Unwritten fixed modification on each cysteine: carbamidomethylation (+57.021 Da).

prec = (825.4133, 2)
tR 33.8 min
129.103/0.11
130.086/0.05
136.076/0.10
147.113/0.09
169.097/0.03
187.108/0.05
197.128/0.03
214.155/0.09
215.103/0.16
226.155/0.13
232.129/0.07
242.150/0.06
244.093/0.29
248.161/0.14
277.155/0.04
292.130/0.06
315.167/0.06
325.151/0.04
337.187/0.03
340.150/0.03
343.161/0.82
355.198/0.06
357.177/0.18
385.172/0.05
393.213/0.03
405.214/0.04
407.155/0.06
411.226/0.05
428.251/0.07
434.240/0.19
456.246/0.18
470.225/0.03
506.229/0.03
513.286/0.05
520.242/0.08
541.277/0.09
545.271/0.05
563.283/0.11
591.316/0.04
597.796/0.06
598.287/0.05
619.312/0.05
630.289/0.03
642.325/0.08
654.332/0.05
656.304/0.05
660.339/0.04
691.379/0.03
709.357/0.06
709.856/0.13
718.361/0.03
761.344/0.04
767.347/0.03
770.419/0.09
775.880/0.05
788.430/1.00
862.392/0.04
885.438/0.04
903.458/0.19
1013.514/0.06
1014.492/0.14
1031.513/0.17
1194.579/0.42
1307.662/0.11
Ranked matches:
1) VDQLYQDPKEWTK, probability 99%
Modifications: none
Theoretical neutral mass: 1648.8097 Da
Error: +1.4 ppm
Explained intensity: 90%
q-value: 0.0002
Precursor neutral mass: 1648.812 Da
Fragment assignments: 147.113: y1, 248.161: y2, 434.240: y3, 563.283: y4, 691.379: y5, 788.430: y6, 903.458: y7, 1031.513: y8, 1194.579: y9, 597.796: y9²⁺, 1307.662: y10, 654.332: y10²⁺, 718.361: y11²⁺, 775.880: y12²⁺, 215.103: b2, 343.161: b3, 456.246: b4, 619.312: b5, 862.392: b7, 129.103: y1-H2O, 130.086: y1-NH3, 545.271: y4-H2O, 770.419: y6-H2O, 1013.514: y8-H2O, 1014.492: y8-NH3, 709.357: y11-H2O²⁺, 709.856: y11-NH3²⁺, 325.151: b3-H2O, 187.108: a2, 315.167: a3, 428.251: a4, 591.316: a5, 214.155: int. QL-CO, 226.155: int. PK, 242.150: int. QL, 244.093: int. DQ, 277.155: int. LY, 292.130: int. YQ, 337.187: int. PKE-H2O, 355.198: int. PKE, 357.177: int. DQL, 405.214: int. QLY, 407.155: int. YQD, 470.225: int. DPKE, 520.242: int. DQLY, 541.277: int. PKEW, 642.325: int. PKEWT, 136.076: imm(Y)

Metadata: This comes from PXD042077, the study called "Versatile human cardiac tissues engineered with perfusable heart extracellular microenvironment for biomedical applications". Sampled organism(s): Sus scrofa domesticus. Experimental condition: material: decellularized heart extracellular matrix hydrogel. Protease for the digest: trypsin. Peptides were fragmented with HCD and the spectra were recorded on Q Exactive HF.